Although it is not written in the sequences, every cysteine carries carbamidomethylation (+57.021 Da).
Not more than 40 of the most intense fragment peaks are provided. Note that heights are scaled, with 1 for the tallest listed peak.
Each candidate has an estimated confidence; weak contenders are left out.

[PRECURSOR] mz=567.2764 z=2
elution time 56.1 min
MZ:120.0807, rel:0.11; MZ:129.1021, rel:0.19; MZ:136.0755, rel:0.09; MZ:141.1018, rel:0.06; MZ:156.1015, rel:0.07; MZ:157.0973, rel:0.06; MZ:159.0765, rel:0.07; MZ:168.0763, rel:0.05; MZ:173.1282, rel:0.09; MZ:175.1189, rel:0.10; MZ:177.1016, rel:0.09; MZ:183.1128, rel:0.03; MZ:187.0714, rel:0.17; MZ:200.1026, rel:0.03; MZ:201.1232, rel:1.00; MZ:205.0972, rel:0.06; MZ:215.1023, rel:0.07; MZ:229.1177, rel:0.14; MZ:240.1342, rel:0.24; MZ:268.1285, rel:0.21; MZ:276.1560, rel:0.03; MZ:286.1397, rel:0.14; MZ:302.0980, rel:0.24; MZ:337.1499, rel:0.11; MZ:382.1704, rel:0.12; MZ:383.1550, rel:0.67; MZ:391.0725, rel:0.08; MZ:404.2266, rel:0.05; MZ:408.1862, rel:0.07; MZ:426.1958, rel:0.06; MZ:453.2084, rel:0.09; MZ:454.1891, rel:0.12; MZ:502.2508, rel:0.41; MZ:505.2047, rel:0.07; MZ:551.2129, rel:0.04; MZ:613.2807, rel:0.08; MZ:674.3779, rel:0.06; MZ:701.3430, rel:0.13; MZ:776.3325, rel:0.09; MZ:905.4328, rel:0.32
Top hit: DIGFAQPEEK (0.99)
Modifications: none
Theoretical neutral mass: 1132.5401 Da
Bonds covered: 5 of 9
Residues whose order the peaks leave open: D1-I2, A5-Q6, P7-E8, E9-K10
Peak assignments: 201.1232 a2, 502.2508 y4, 905.4328 y8, 268.1285 b3-H2O, 129.1021 y1-H2O, 286.1397 b3, 229.1177 b2, 701.3430 y6, 120.0807 immonium F, 177.1016 int. GF-CO, 613.2807 y5-NH3, 205.0972 int. GF, 426.1958 int. AQPE, 200.1026 int. AQ, 276.1560 y2

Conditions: The sample was digested using trypsin. Note that the data were acquired on Q Exactive HF with HCD fragmentation.